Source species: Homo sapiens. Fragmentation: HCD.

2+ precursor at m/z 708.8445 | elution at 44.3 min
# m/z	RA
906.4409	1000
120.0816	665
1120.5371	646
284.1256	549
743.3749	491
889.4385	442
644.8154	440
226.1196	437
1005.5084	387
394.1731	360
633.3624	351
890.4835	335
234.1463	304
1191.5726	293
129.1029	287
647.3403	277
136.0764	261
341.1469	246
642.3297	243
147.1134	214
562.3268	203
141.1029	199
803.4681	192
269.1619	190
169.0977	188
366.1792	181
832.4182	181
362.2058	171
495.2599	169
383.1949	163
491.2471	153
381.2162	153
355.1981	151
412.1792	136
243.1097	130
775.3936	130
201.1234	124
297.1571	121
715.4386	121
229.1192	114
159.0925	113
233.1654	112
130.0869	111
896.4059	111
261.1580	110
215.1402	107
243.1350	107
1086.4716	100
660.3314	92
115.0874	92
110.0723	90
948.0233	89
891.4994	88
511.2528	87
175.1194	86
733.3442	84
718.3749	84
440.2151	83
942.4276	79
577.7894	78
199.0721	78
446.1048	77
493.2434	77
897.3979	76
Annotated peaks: 147.1134 = y1 +K, 234.1463 = y2 +S, 381.2162 = y3 +F, 495.2599 = y4 +N, 642.3297 = y5 +F, 743.3749 = y6 +T, 906.4409 = y7 +Y, 1005.5084 = y8 +V, 1120.5371 = y9 +D, 1191.5726 = y10 +A, 644.8154 = y11++ +P, 226.1196 = b3 +AGP, 297.1571 = b4 +A, 511.2528 = b6 +DV, 129.1029 = y1-H2O, 130.0869 = y1-NH3, 394.1731 = b5-H2O, 493.2434 = b6-H2O, 269.1619 = a4, 141.1029 = int(PA-CO), 169.0977 = int(PA), 284.1256 = int(PAD), 341.1469 = int(GPAD), 383.1949 = int(PADV), 120.0816 = imm(F), 136.0764 = imm(Y)
What it could be: {"AGPADVYTFNFSK": "confident"}
Modifications: none; Explained intensity: 61%; Cleavages seen: 11 of 12; Protein's organism: Homo sapiens; Neutral mass: 1415.674 Da; Order not shown by the fragments: A1-G2